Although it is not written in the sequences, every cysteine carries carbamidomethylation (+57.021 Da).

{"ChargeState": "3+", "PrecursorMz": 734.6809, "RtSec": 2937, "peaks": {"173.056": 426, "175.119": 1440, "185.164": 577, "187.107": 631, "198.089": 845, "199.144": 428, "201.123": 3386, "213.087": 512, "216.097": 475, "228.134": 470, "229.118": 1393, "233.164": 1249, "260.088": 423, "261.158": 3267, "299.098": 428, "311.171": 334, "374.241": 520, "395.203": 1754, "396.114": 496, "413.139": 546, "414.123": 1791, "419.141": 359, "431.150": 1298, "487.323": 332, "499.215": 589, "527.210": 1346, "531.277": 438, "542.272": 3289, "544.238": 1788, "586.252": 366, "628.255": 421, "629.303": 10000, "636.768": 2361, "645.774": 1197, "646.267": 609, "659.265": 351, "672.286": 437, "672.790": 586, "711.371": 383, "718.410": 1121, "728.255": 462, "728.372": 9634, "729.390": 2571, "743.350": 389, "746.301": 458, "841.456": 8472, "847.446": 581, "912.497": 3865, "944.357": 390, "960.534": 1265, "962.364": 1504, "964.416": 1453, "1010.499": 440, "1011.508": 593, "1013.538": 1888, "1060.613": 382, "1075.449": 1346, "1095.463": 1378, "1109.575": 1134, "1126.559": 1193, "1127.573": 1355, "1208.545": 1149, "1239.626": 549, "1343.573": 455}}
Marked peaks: 175.119 is y1; 395.203 is y3; 542.272 is y4; 629.303 is y5; 728.372 is y6; 841.456 is y7; 912.497 is y8; 1013.538 is y9; 1127.573 is y10; 173.056 is b2; 260.088 is b3; 431.150 is b5; 544.238 is b6; 659.265 is b7; 746.301 is b8; 962.364 is b10; 1075.449 is b11; 1109.575 is y10-H2O; 299.098 is b4-H2O; 413.139 is b5-H2O; 414.123 is b5-NH3; 527.210 is b6-NH3; 944.357 is b10-H2O; 1343.573 is b14-H2O; 187.107 is VS internal; 198.089 is NT-H2O internal; 201.123 is ID-CO internal; 216.097 is NT internal; 228.134 is NI internal; 229.118 is ID internal; 419.141 is DSSE internal
Sequence: DGSGNIDSSELNTALVSFGYR
Reliability: 99%
Modifications: none
Precursor mass error: -1.3 ppm
Intensity explained: 69%
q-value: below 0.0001
Observed mass: 2201.021 Da
Order not shown by the fragments: D1-G2, G4-N5, S9-E10, G19-Y20

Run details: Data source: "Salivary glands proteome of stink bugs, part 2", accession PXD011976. organism=Nezara viridula. Recorded for this sample: material: salivary glands; sex and stage: mature female; extract: soluble protein extract, trypsin digest. Digestion protease: trypsin. The instrument in this experiment was Q Exactive Plus.